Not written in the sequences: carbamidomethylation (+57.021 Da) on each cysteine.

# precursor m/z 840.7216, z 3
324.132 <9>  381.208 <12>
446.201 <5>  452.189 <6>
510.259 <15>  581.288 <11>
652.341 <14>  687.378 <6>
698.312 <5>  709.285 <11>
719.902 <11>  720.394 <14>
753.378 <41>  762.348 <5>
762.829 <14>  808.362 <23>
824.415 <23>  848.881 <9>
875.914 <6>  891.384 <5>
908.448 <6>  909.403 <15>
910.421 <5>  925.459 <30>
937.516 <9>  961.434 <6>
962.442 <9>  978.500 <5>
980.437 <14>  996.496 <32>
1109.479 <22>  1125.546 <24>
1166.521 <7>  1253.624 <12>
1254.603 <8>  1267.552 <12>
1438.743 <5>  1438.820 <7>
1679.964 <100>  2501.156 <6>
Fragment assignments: 381.208 = y3 +YAK; 510.259 = y4 +E; 581.288 = y5 +A; 652.341 = y6 +A; 753.378 = y7 +T; 824.415 = y8 +A; 925.459 = y9 +T; 996.496 = y10 +A; 1125.546 = y11 +E; 1254.603 = y12 +E; 452.189 = b5; 698.312 = b15++; 762.829 = b16++ +E; 848.881 = b18++ +AT; 908.448 = y9-NH3; 978.500 = y10-H2O; 762.348 = y15-H2O++; 891.384 = b10-NH3; 446.201 = b10-NH3++; 961.434 = b11-H2O; 962.442 = b11-NH3
Top hit: DAGAHGAQVTAEGTEEATATAAEYAK
Estimated confidence: fairly confident, 90%
Could also be: n/a
Molecular formula: C104H162N30O43 | Theoretical neutral mass: 2519.1412 Da | Precursor error: +0.7 ppm | Explained intensity: 49% | Residues whose order the peaks leave open: D1-H5, G6-T14, Y24-K26

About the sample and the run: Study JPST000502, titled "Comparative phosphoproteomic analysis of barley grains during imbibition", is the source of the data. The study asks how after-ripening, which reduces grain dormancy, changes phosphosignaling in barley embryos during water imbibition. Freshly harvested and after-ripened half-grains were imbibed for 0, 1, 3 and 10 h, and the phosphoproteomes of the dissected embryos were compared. Sample details: organism: Hordeum vulgare; strain: Golden Promise; material: embryo; extract: phosphopeptide enrichment (HAMMOC, titania). Cleavage enzyme: trypsin. Mass spectrometer: TripleTOF 5600.